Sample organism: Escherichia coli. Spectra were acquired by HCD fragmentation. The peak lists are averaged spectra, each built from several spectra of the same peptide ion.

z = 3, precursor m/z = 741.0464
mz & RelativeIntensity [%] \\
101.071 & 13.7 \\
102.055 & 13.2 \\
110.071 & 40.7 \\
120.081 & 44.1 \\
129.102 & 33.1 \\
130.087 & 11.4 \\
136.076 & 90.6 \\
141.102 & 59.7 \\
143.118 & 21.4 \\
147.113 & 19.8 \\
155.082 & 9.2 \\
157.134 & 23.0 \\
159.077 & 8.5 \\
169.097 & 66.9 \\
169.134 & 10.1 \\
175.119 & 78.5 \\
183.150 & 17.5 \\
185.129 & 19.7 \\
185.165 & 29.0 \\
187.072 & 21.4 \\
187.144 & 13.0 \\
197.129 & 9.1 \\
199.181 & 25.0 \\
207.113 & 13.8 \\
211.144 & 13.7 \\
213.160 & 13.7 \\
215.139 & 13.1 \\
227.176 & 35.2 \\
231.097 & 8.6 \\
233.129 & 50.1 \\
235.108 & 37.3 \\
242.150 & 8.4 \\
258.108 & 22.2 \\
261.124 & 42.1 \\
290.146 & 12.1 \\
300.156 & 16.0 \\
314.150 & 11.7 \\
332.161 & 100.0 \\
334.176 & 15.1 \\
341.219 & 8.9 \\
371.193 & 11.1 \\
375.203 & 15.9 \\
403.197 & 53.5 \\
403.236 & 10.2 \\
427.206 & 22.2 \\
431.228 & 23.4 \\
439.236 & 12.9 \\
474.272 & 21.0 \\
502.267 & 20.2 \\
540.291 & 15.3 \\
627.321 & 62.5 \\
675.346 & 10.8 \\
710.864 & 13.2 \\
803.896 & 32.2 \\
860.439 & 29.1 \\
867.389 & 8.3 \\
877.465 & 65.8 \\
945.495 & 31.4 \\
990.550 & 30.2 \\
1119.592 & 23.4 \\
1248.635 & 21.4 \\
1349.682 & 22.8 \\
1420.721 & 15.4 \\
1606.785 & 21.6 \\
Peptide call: APYAVIGEATEELHLSLHDR
ID confidence: 99%
Elemental formula: C98H153N27O32; Explained intensity: 79%; Stretches of unproven order: A1-P2, G7-E8, H14-L15
Ion assignments: 102.06 -> Imm-E; 110.07 -> Imm-H; 136.08 -> Imm-Y; 141.10 -> a2; 159.08 -> internal GE-CO; 169.10 -> b2; 175.12 -> y1; 185.17 -> internal VI-CO; 187.07 -> internal GE; 207.11 -> internal YA-CO; 213.16 -> internal VI; 231.10 -> internal TE; 233.13 -> internal PY-CO; 235.11 -> internal YA; 258.11 -> internal GEA; 261.12 -> internal PY; 290.15 -> y2; 300.16 -> internal IGE; 314.15 -> b3-H2O; 332.16 -> b3; 334.18 -> internal YAV; 341.22 -> internal AVIG; 371.19 -> internal IGEA; 375.20 -> a4; 403.20 -> b4; 427.21 -> y3; 431.23 -> internal PYAV; 439.24 -> y7^2+; 474.27 -> a5; 502.27 -> b5; 540.29 -> y4; 627.32 -> y5; 675.35 -> y11^2+; 710.86 -> y12^2+; 803.90 -> y14^2+; 860.44 -> y15^2+; 877.47 -> y7; 945.50 -> y17^2+; 990.55 -> y8; 1119.59 -> y9; 1248.64 -> y10; 1349.68 -> y11; 1420.72 -> y12; 1606.79 -> y14